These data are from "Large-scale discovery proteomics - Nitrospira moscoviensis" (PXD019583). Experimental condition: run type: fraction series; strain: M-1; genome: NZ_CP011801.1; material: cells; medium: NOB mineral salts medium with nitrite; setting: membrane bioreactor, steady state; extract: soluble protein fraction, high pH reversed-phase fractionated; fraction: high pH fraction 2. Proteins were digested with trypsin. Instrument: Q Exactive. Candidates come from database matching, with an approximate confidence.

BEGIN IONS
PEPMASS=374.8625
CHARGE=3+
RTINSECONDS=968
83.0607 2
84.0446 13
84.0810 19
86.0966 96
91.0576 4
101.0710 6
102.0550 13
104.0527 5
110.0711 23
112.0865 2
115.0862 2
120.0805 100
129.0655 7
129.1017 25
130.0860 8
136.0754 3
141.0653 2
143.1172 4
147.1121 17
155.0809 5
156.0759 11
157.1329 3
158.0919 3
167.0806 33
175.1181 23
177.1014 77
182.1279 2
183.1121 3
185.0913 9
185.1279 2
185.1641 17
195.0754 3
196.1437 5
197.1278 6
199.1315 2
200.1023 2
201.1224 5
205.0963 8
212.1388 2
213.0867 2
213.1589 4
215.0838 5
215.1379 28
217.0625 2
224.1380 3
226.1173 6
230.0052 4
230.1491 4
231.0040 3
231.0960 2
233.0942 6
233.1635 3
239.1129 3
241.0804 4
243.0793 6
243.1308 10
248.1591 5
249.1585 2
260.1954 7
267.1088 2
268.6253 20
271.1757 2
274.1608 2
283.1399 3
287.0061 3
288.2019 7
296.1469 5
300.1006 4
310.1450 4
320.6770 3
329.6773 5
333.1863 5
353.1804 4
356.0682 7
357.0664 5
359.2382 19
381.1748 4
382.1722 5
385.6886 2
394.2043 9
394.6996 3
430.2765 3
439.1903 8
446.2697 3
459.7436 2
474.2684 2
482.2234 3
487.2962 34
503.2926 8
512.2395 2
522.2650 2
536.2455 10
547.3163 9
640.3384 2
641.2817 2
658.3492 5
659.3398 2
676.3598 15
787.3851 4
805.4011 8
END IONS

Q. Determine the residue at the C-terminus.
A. Lysine, written K.

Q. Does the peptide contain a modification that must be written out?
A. No modification to report.

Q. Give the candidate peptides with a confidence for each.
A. GFLEEGNKTK [99%]

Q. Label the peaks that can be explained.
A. 84.0446 [imm E-18], 84.0810 [imm K-17], 86.0966 [imm L/I], 102.0550 [imm E], 120.0805 [imm F], 129.1017 [y1-18], 130.0860 [y1-17], 147.1121 [y1], 177.1014 [a2], 205.0963 [b2], 215.1379 [internal-LE-28], 230.1491 [y2-18], 243.1308 [internal-LE], 248.1591 [y2], 274.1608 [y5(2+)], 329.6773 [y6-18(2+)], 459.7436 [y8(2+)], 547.3163 [y5], 658.3492 [y6-18], 676.3598 [y6], 787.3851 [y7-18], 805.4011 [y7]

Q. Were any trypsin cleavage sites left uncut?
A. Uncut after K8; total 1.